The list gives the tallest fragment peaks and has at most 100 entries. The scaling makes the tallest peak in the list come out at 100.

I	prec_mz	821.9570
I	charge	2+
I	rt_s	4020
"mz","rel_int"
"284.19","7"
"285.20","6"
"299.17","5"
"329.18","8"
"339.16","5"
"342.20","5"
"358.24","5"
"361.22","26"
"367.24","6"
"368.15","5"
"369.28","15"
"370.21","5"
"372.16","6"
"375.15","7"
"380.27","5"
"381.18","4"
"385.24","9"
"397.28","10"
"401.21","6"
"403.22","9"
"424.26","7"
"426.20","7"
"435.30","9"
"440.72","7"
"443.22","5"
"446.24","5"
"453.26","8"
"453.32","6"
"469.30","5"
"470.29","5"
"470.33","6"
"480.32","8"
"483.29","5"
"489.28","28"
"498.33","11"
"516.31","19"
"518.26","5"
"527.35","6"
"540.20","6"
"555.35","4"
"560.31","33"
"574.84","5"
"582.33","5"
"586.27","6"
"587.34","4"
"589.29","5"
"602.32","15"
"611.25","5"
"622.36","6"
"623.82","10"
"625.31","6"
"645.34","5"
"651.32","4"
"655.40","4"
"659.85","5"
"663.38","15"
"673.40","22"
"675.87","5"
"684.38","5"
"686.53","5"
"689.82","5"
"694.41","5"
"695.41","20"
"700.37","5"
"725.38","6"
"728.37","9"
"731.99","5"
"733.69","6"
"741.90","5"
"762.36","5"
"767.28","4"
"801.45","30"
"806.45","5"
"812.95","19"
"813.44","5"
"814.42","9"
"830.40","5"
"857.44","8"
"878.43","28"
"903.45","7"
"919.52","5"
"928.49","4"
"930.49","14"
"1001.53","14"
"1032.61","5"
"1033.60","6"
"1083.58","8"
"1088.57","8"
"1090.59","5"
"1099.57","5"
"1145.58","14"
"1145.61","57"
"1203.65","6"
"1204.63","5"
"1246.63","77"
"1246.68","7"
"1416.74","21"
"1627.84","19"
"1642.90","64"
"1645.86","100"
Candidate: LLGLTGSAEQIAQVSR (0.99)
Modifications: none; Chemical formula: C70H123N21O24; Calculated monoisotopic mass: 1641.9050 Da; Protein: Protein SCO2 homolog, mitochondrial (SCO2, A6H784); Protein's organism: Bos taurus; Neutral mass: 1641.899 Da; Stretches of unproven order: G3-L4, V14-R16
Peak labels: y12 = 1246.63 | parent = 1642.90 | y5 = 560.31 | y7 = 801.45 | y4 = 489.28 | y3 = 361.22 | y6 = 673.40 | y14 = 1416.74 | b8-H2O = 695.41 | parent-H2O++ = 812.95 | a4 = 369.28 | y8 = 930.49 | y11 = 1145.58 | y9 = 1001.53 | b5 = 498.33 | y12++ = 623.82 | b4 = 397.28 | internal LGLT = 385.24 | y10 = 1088.57 | internal GLTG = 329.18 | b5-H2O = 480.32 | b11 = 1083.58 | internal AQV = 299.17 | y14-NH3++ = 700.37 | parent-NH3++ = 813.44 | b6 = 555.35

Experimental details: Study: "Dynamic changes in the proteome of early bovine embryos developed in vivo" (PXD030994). Source organism: Bos taurus. enzyme=trypsin. Instrument used: timsTOF Pro.